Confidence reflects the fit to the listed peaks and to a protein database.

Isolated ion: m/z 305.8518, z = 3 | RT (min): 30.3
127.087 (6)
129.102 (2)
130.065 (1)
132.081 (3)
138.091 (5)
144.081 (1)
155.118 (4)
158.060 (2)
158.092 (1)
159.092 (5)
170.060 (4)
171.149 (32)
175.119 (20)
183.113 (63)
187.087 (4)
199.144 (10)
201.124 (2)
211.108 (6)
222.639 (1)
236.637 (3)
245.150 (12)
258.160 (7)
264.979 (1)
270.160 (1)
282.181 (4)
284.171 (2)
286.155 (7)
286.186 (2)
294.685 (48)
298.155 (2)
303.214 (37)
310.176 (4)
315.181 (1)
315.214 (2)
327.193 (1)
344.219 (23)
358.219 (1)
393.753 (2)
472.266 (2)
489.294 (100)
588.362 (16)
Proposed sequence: EVVVWKR (almost certain, 99%)
Mods: none
Formula: C43H70N12O10
From protein: Sorting nexin-15 (SNX15, Q9NRS6)
Protein positions: 45-51
Assignments:
y1	175.119
y2	303.214
y3	489.294
y3²⁺	245.150
y4	588.362
y4²⁺	294.685
y5²⁺	344.219
y6²⁺	393.753
y1-NH3	158.092
y2-NH3	286.186
y3-NH3	472.266
y3-NH3²⁺	236.637
b2-H2O	211.108
b3-H2O	310.176
a2	201.124
int VV-CO	171.149
int VV	199.144
int VW-CO	258.160
int VW	286.155
int WK	315.181
immonium W	159.092

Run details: The sample is from Homo sapiens. The enzyme used for digestion was trypsin. Fragmented using HCD.